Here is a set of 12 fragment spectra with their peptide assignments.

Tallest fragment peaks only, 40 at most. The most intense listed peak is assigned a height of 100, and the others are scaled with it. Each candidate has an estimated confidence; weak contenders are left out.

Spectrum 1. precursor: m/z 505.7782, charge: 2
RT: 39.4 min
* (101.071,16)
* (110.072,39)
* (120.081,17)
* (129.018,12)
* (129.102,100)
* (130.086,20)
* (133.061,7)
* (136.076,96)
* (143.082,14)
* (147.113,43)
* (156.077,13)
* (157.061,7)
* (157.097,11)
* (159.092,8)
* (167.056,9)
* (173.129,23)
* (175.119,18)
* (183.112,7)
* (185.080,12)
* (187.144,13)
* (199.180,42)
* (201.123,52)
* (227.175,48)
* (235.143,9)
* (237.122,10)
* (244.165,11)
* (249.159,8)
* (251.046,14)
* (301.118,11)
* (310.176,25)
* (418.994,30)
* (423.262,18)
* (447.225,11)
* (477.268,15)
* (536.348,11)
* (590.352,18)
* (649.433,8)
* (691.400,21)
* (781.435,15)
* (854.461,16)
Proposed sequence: GVYTLSSGVK, confident, 99%
PTMs: none | Calculated mass: 1009.5444 Da | Neutral mass: 1009.542 Da
Fragment matches: 129.10 is a2 | 130.09 is y1-NH3 | 136.08 is imm Y | 147.11 is y1 | 157.10 is b2 | 477.27 is y5 | 590.35 is y6 | 691.40 is y7 | 854.46 is y8

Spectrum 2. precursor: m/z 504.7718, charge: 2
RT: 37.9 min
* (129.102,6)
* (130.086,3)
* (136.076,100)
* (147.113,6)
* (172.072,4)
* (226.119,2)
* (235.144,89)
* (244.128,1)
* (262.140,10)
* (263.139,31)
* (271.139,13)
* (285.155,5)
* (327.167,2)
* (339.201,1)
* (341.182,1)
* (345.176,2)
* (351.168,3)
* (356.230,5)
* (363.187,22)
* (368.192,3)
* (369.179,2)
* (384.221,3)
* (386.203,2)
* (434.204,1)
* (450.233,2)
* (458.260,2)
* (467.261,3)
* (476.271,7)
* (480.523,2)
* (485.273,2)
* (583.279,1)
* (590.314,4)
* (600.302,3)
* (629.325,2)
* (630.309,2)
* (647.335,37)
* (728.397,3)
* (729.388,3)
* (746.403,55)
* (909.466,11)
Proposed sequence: VYVGNLTDK, confident, 99%
PTMs: none | Calculated mass: 1007.5288 Da | Protein's organism: Drosophila melanogaster | Neutral mass: 1007.529 Da
Fragment matches: 129.10 is y1-H2O | 130.09 is y1-NH3 | 136.08 is imm Y | 147.11 is y1 | 172.07 is internal GN | 235.14 is a2 | 244.13 is y2-H2O | 262.14 is y2 | 263.14 is b2 | 271.14 is internal VGN | 285.16 is internal GNL | 345.18 is y3-H2O | 363.19 is y3 | 384.22 is internal VGNL | 386.20 is internal GNLT | 434.20 is internal YVGN | 458.26 is y4-H2O | 476.27 is y4 | 590.31 is y5 | 629.33 is b6-NH3 | 630.31 is y6-NH3 | 647.34 is y6 | 728.40 is y7-H2O | 729.39 is b7-H2O | 746.40 is y7 | 909.47 is y8

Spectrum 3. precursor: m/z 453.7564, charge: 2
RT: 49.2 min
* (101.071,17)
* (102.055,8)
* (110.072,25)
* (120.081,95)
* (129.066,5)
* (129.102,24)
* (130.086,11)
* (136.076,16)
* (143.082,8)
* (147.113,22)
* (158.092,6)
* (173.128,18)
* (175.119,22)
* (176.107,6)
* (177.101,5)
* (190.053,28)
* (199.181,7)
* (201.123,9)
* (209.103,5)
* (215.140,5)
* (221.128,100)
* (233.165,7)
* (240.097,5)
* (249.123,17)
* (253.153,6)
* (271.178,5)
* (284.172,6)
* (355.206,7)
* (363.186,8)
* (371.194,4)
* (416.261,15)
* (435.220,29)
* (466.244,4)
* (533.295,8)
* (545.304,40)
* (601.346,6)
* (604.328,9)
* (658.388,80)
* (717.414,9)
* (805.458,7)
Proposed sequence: TFIEQLR, confident, 99%
PTMs: none | Calculated mass: 905.4971 Da | Protein's organism: Drosophila melanogaster | Neutral mass: 905.498 Da
Fragment matches: 101.07 is imm Q | 102.06 is imm E | 120.08 is imm F | 158.09 is y1-NH3 | 175.12 is y1 | 221.13 is a2 | 249.12 is b2 | 271.18 is y2-NH3 | 371.19 is internal IEQ | 416.26 is y3 | 545.30 is y4 | 658.39 is y5 | 805.46 is y6

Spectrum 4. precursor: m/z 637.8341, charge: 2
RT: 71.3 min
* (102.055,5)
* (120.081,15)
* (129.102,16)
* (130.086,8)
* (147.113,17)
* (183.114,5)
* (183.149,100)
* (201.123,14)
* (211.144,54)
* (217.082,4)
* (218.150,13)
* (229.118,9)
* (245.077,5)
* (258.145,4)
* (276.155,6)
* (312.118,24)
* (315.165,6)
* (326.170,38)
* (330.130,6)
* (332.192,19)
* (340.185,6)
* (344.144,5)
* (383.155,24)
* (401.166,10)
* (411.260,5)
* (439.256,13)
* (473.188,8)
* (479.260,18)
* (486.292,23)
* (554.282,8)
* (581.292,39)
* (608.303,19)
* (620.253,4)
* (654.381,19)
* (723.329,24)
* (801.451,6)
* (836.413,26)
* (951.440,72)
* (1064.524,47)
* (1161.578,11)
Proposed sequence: LPLDLDEFNAK, confident, 99%
PTMs: none | Calculated mass: 1273.6554 Da | Protein's organism: Drosophila melanogaster | Neutral mass: 1273.654 Da
Fragment matches: 102.06 is imm E | 120.08 is imm F | 129.10 is y1-H2O | 130.09 is y1-NH3 | 147.11 is y1 | 183.15 is a2 | 201.12 is y2-NH3 | 211.14 is b2 | 217.08 is internal DE-CO | 218.15 is y2 | 229.12 is internal LD | 245.08 is internal DE | 315.17 is y3-NH3 | 326.17 is internal PLD | 332.19 is y3 | 344.14 is internal DLD | 411.26 is a4 | 439.26 is b4 | 473.19 is internal DLDE | 479.26 is y4 | 554.28 is internal PLDLD | 581.29 is y10 2+ | 608.30 is y5 | 723.33 is y6 | 836.41 is y7 | 951.44 is y8 | 1064.52 is y9 | 1161.58 is y10

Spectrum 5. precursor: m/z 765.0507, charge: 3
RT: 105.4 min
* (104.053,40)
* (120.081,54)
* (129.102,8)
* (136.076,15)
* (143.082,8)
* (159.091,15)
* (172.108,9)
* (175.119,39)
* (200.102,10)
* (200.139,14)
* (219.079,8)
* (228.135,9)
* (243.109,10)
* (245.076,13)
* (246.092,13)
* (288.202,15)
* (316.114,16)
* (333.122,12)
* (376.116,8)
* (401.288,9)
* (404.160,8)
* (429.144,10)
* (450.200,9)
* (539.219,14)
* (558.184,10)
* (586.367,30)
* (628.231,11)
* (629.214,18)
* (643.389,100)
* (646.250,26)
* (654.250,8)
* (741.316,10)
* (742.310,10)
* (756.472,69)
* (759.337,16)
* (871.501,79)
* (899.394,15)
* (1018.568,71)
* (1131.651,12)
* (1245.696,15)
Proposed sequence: QAMDEAIASMNLFDLGGQLLR, confident, 99%
PTMs: none | Calculated mass: 2292.1242 Da | Protein's organism: Drosophila melanogaster | Neutral mass: 2292.130 Da
Fragment matches: 104.05 is imm M | 120.08 is imm F | 172.11 is a2 | 175.12 is y1 | 200.10 is b2 | 200.14 is internal NL-CO | 219.08 is internal SM | 228.14 is internal NL | 243.11 is internal GGQ | 245.08 is internal DE | 246.09 is internal MN | 288.20 is y2 | 316.11 is internal DEA | 333.12 is internal SMN | 376.12 is internal MDE | 401.29 is y3 | 404.16 is internal ASMN | 429.14 is b4-NH3 | 558.18 is b5-NH3 | 586.37 is y5 | 643.39 is y6 | 646.25 is b6 | 741.32 is b7-H2O | 742.31 is b7-NH3 | 756.47 is y7 | 759.34 is b7 | 871.50 is y8 | 899.39 is b9-H2O | 1018.57 is y9 | 1131.65 is y10 | 1245.70 is y11

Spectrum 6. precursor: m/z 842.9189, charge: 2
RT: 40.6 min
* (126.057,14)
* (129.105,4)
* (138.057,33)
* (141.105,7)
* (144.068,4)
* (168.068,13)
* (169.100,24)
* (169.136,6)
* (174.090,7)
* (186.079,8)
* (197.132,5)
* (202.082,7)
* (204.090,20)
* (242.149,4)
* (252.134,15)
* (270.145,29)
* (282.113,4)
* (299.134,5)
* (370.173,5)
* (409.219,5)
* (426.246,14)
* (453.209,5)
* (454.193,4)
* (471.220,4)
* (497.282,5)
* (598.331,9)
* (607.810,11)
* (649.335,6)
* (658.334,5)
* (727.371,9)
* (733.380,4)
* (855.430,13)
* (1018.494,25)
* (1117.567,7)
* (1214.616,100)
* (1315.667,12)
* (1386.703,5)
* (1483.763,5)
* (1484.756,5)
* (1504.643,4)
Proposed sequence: NSPATPVYQETAPGPR, confident, 99%
PTMs: none | Calculated mass: 1683.8216 Da | Protein's organism: Drosophila melanogaster | Neutral mass: 1683.823 Da
Fragment matches: 174.09 is a2 | 202.08 is b2 | 252.13 is internal PGP | 270.15 is internal PAT | 282.11 is b3-NH3 | 299.13 is b3 | 370.17 is b4 | 409.22 is y4-NH3 | 426.25 is y4 | 453.21 is b5-H2O | 454.19 is b5-NH3 | 471.22 is b5 | 497.28 is y5 | 598.33 is y6 | 607.81 is y11 2+ | 649.34 is b7-H2O | 658.33 is y12 2+ | 727.37 is y7 | 733.38 is y14-H2O 2+ | 855.43 is y8 | 1018.49 is y9 | 1117.57 is y10 | 1214.62 is y11 | 1315.67 is y12 | 1386.70 is y13 | 1483.76 is y14 | 1484.76 is y14 13C

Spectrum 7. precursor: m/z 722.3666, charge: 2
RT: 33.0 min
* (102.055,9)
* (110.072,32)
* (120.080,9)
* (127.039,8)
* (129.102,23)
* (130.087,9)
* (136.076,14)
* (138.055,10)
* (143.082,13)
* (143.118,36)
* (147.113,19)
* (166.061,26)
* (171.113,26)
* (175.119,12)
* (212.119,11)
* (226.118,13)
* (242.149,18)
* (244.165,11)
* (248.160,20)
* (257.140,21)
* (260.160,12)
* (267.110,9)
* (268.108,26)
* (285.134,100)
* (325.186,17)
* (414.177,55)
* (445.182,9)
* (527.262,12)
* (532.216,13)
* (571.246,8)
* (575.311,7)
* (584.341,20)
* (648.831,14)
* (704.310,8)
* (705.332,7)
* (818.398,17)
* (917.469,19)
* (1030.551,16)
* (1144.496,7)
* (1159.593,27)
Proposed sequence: FHEIVNENNVTK, confident, 99%
PTMs: none | Calculated mass: 1442.7154 Da | Protein's organism: Drosophila melanogaster | Neutral mass: 1442.719 Da
Fragment matches: 102.06 is imm E | 110.07 is imm H | 120.08 is imm F | 129.10 is y1-H2O | 130.09 is y1-NH3 | 147.11 is y1 | 248.16 is y2 | 257.14 is a2 | 267.11 is internal HE | 285.13 is b2 | 414.18 is b3 | 527.26 is b4 | 575.31 is y5 | 648.83 is y11 2+ | 818.40 is y7 | 917.47 is y8 | 1030.55 is y9 | 1159.59 is y10

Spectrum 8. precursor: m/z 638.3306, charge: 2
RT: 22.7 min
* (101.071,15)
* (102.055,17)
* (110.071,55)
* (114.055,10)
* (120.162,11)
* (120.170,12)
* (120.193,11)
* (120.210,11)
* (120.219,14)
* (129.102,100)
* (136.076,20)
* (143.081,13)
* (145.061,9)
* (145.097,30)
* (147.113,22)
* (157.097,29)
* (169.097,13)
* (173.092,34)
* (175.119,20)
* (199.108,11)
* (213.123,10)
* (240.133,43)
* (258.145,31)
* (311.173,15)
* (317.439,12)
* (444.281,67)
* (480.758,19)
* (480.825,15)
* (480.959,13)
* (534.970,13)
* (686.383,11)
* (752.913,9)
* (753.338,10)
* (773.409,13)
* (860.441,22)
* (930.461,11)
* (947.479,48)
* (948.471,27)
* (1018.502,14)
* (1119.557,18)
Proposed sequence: GVTASSSNQPTVK, confident, 99%
PTMs: none | Calculated mass: 1274.6466 Da | Neutral mass: 1274.647 Da
Fragment matches: 101.07 is imm Q | 129.10 is a2 | 145.10 is internal TA-CO | 147.11 is y1 | 157.10 is b2 | 173.09 is internal TA | 199.11 is internal PT | 240.13 is b3-H2O | 258.15 is b3 | 311.17 is b4-H2O | 444.28 is y4 | 686.38 is y6 | 773.41 is y7 | 860.44 is y8 | 930.46 is y9-NH3 | 947.48 is y9 | 1018.50 is y10 | 1119.56 is y11

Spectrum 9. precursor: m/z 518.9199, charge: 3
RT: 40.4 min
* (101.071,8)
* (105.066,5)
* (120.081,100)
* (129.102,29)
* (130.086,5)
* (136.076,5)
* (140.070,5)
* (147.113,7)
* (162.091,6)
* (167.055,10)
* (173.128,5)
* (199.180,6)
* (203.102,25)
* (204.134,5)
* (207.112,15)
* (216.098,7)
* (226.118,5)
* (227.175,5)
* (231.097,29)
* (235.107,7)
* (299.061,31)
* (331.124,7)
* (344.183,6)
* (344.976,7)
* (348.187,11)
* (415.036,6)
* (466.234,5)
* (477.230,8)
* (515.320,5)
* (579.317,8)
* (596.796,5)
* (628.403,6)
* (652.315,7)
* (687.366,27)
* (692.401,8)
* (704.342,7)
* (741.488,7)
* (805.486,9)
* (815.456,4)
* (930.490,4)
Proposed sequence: FSQDFDKPIESGGK, confident, 99%
PTMs: none | Calculated mass: 1553.7362 Da | Neutral mass: 1553.738 Da
Fragment matches: 101.07 is imm Q | 120.08 is imm F | 129.10 is y1-H2O | 130.09 is y1-NH3 | 147.11 is y1 | 204.13 is y2 | 207.11 is a2 | 216.10 is internal SQ | 235.11 is b2 | 331.12 is internal SQD | 344.18 is y7 2+ | 348.19 is y4 | 477.23 is y5 | 596.80 is y11 2+ | 652.32 is y12-NH3 2+ | 687.37 is y7 | 704.34 is y13 2+ | 815.46 is y8 | 930.49 is y9

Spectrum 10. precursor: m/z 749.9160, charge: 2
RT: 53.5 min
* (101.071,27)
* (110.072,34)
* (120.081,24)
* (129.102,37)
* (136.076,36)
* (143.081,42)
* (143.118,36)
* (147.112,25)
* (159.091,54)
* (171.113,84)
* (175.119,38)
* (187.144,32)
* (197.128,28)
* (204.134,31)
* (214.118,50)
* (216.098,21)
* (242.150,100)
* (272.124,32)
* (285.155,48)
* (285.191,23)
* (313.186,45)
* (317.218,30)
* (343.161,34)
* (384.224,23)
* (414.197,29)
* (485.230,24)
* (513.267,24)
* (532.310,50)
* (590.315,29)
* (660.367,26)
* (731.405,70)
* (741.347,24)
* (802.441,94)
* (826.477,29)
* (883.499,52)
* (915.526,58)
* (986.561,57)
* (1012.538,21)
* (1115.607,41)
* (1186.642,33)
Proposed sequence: VAAAAEALAAQSQLGK, confident, 99%
PTMs: none | Calculated mass: 1497.8151 Da | Protein's organism: Drosophila melanogaster | Neutral mass: 1497.817 Da
Fragment matches: 101.07 is imm Q | 129.10 is y1-H2O | 143.08 is internal AA | 143.12 is a2 | 147.11 is y1 | 171.11 is b2 | 204.13 is y2 | 214.12 is internal AAA | 216.10 is internal QS | 242.15 is b3 | 272.12 is internal AAE | 285.16 is internal AAAA | 285.19 is a4 | 313.19 is b4 | 317.22 is y3 | 343.16 is internal AAAE | 384.22 is b5 | 513.27 is b6 | 532.31 is y5 | 660.37 is y6 | 731.41 is y7 | 802.44 is y8 | 915.53 is y9 | 986.56 is y10 | 1115.61 is y11 | 1186.64 is y12

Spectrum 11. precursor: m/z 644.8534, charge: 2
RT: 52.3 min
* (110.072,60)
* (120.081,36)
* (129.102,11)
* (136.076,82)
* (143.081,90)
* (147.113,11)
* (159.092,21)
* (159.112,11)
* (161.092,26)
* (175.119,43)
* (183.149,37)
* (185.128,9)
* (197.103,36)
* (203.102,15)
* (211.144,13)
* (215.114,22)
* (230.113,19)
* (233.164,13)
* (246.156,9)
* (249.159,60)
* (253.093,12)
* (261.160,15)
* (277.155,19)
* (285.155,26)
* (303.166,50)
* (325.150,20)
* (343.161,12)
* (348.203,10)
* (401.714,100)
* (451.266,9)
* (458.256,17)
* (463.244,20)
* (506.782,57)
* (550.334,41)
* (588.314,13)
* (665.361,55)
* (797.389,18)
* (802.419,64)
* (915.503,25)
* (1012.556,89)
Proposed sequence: IYPLHDVYIR, confident, 99%
PTMs: none | Calculated mass: 1287.6976 Da | Protein's organism: Drosophila melanogaster | Neutral mass: 1287.692 Da
Fragment matches: 110.07 is imm H | 136.08 is imm Y | 175.12 is y1 | 183.15 is internal PL-CO | 211.14 is internal PL | 249.16 is a2 | 253.09 is internal HD | 277.16 is b2 | 348.20 is internal PLH | 401.71 is y6 2+ | 451.27 is y3 | 458.26 is y7 2+ | 506.78 is y8 2+ | 550.33 is y4 | 588.31 is y9 2+ | 665.36 is y5 | 802.42 is y6 | 915.50 is y7 | 1012.56 is y8

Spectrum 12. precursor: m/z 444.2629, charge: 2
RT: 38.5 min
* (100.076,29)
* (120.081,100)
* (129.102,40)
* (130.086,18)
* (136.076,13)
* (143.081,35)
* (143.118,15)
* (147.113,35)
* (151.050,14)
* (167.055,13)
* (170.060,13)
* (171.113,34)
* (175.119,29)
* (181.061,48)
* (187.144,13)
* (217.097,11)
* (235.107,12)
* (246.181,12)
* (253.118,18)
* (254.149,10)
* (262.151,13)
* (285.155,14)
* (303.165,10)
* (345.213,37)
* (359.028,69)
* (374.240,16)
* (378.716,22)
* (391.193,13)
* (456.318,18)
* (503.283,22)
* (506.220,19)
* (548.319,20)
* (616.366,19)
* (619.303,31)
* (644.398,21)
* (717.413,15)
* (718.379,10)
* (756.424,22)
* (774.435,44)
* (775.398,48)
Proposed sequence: LGTLENIK, confident, 99%
PTMs: none | Calculated mass: 886.5124 Da | Neutral mass: 886.511 Da
Fragment matches: 129.10 is y1-H2O | 130.09 is y1-NH3 | 143.12 is a2 | 147.11 is y1 | 171.11 is b2 | 254.15 is b3-H2O | 374.24 is y3 | 378.72 is y7-H2O 2+ | 503.28 is y4 | 616.37 is y5 | 717.41 is y6 | 756.42 is y7-H2O | 774.44 is y7

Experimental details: The sample under study is from Drosophila melanogaster. The digest was prepared with trypsin. Acquisition details: instrument Q Exactive, fragmentation HCD.